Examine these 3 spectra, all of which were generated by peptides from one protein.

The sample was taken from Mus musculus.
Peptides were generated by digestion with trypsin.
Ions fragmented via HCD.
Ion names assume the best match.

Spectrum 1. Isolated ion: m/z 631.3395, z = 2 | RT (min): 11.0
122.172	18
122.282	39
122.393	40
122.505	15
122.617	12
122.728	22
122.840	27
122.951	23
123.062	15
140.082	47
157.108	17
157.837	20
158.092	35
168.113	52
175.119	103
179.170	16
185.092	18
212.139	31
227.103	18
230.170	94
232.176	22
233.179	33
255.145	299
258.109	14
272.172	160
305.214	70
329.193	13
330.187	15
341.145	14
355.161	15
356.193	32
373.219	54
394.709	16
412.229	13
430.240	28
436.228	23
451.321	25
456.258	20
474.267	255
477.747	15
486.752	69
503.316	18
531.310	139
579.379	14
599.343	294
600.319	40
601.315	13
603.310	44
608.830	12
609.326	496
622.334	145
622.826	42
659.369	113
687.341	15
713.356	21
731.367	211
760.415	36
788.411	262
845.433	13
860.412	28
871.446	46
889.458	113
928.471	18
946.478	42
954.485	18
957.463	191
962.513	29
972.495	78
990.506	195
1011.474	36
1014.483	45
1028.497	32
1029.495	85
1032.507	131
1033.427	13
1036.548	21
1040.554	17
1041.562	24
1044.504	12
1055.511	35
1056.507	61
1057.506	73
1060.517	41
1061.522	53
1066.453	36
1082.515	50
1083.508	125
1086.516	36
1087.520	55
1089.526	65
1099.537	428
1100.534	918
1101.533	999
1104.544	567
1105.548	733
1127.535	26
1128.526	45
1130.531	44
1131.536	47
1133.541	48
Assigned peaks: y1-H2O = 157.108, y1-NH3 = 158.092, y1 = 175.119, y2-NH3 = 255.145, y2 = 272.172, whole tag = 305.214, y3-NH3 = 356.193, y3 = 373.219, y4-H2O = 456.258, y4 = 474.267, a2 = 503.316, b2 = 531.310, y5 = 603.310, prec-H2O^2+ = 622.334, prec-NH3^2+ = 622.826, b3 = 659.369, y6-H2O = 713.356, y6 = 731.367, a4 = 760.415, b4 = 788.411, y7 = 860.412, b5-H2O = 871.446, b5 = 889.458, a6 = 962.513, b6-H2O = 972.495, b6 = 990.506
Possible sequences:
  [+304.2071]-PEQETTPR 0.99

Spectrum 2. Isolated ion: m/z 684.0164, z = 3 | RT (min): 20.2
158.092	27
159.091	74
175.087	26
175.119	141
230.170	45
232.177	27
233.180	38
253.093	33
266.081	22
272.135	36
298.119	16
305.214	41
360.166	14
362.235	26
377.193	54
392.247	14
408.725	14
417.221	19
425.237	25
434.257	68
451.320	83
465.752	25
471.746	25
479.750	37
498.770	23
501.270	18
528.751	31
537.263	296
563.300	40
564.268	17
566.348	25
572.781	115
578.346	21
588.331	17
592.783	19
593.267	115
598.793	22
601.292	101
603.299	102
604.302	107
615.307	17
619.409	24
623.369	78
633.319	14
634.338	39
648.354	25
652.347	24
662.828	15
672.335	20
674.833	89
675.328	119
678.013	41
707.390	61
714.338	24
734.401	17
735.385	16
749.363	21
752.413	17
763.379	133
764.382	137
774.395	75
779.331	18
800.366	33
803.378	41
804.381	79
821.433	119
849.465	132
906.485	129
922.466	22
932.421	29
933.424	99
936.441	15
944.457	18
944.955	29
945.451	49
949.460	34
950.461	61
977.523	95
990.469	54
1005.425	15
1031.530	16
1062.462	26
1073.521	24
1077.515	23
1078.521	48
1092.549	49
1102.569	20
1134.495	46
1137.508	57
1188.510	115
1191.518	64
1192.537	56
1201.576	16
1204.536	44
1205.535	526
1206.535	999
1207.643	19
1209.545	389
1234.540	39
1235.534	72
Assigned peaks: whole tag = 305.214, b1 = 392.247, y5^2+ = 425.237, y1 = 451.320, b6^2+ = 479.750, b7-NH3^2+ = 528.751, b7^2+ = 537.263, b8-NH3^2+ = 564.268, y2 = 566.348, b8^2+ = 572.781, b3 = 578.346, b9-NH3^2+ = 592.783, b9^2+ = 601.292, y9^2+ = 615.307, y3 = 623.369, y10^2+ = 672.335, prec-H2O^3+ = 678.013, b4 = 707.390, b11^2+ = 714.338, y4-H2O = 734.401, y4-NH3 = 735.385, y4 = 752.413, b13^2+ = 800.366, b5 = 821.433, y5 = 849.465, y6 = 906.485, y7 = 977.523, b7 = 1073.521, y8 = 1092.549, b9 = 1201.576
Possible sequences:
  [+304.2071]-SVSENHDAGPEGDK[+304.2071] 0.99

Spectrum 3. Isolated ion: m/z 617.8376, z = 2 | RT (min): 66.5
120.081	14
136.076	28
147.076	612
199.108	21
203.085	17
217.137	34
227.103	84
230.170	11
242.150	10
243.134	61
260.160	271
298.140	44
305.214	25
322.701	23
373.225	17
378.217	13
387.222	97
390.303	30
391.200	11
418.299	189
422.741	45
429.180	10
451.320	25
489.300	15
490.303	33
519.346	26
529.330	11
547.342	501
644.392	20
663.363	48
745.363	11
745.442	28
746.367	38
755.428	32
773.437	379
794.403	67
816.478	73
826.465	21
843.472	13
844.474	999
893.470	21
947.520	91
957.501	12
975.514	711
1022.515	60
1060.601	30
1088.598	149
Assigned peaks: y1 = 147.076, int EP-CO = 199.108, int AM = 203.085, int EP = 227.103, y2-H2O = 242.150, y2-NH3 = 243.134, y2 = 260.160, int PEA = 298.140, whole tag = 305.214, a1 = 390.303, y3 = 391.200, b1 = 418.299, int PEAM = 429.180, a2 = 519.346, b2-H2O = 529.330, b2 = 547.342, b3 = 644.392, a4 = 745.442, b4-H2O = 755.428, b4 = 773.437, a5 = 816.478, b5-H2O = 826.465, b5 = 844.474, a6 = 947.520, b6-H2O = 957.501, b6 = 975.514, a7 = 1060.601, b7 = 1088.598
Possible sequences:
  [+304.2071]-IEPEAMLQ 0.99

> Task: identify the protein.
Band 4.1-like protein 1 (Epb41l1, Q9Z2H5).

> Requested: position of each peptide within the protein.
SVSENHDAGPEGDK (441-454), PEQETTPR (484-491), IEPEAMLQ (710-717).

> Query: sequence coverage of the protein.
The peptides include 30 of the 879 residues of the protein (3%).